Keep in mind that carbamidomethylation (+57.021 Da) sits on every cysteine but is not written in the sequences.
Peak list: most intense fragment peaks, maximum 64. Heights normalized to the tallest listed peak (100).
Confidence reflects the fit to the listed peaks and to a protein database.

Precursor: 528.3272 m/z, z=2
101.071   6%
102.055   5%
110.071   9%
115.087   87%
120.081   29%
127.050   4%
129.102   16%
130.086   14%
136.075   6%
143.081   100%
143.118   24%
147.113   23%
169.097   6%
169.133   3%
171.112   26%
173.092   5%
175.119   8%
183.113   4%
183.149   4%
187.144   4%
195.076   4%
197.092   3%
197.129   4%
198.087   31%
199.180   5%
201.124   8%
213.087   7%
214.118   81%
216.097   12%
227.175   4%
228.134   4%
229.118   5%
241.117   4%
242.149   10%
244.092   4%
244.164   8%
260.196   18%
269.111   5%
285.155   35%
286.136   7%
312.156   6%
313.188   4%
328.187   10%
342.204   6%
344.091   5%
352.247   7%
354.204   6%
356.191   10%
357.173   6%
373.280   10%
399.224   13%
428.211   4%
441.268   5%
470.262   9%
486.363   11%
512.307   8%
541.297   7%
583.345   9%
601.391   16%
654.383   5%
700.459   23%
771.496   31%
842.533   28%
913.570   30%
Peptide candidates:
1) [+43.0058]-VAAAVDLIIK: near certain
Formula: C48H86N12O14 | Intensity explained: 72% | Bond coverage: 9 of 9 | Residues the ladder does not order: none
Marked peaks: 115.087: a1+; 129.102: y1-H2O+; 130.086: y1-NH3+; 143.081: b1+; 143.118: internal AV-CO; 147.113: y1+; 171.112: internal AV; 199.180: internal LI-CO; 201.124: internal DL-CO; 214.118: b2+; 227.175: internal LI; 229.118: internal DL; 242.149: internal AAV; 260.196: y2+; 285.155: b3+; 313.188: internal AAAV; 328.187: internal VDL; 342.204: internal DLI; 356.191: b4+; 373.280: y3+; 399.224: internal AVDL; 441.268: internal VDLI; 486.363: y4+; 601.391: y5+; 700.459: y6+; 771.496: y7+; 842.533: y8+; 913.570: y9+

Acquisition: Organism: Homo sapiens. Experimental condition: material: cell line; strain: TYKNUCP. The sample was digested using trypsin. The data were collected using HCD fragmentation.